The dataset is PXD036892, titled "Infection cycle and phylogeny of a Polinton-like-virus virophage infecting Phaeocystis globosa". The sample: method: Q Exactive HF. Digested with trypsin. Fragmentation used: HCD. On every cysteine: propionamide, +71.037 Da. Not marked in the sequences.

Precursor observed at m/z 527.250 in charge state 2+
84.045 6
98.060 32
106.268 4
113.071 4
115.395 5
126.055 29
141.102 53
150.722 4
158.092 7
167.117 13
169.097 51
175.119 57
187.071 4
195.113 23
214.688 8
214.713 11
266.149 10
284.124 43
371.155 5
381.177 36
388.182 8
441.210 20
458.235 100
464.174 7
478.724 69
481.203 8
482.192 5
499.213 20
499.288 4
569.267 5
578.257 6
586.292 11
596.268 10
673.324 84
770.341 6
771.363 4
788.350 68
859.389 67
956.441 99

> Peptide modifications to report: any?
No, none.

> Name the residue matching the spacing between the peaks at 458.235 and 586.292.
A difference of 128.057 is observed; it matches glutamine (Q), residue mass 128.059.

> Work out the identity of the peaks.
mz,ion
458.24,y4
956.44,y9
673.32,y6
478.72,y9²⁺
788.35,y7
859.39,y8
175.12,y1
141.10,int. PA-CO
169.10,int. PA
284.12,int. PAD
381.18,b4
195.11,b2
499.21,int. PADSQ
441.21,y4-NH3
167.12,a2
586.29,y5
266.15,b3
596.27,b6
158.09,y1-NH3
578.26,b6-H2O
84.05,imm. E-H2O
770.34,y7-H2O
371.16,int. PADS
569.27,y5-NH3
187.07,int. AD

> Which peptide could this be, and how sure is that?
PPADSQPGER [99%]

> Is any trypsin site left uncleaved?
Zero missed sites.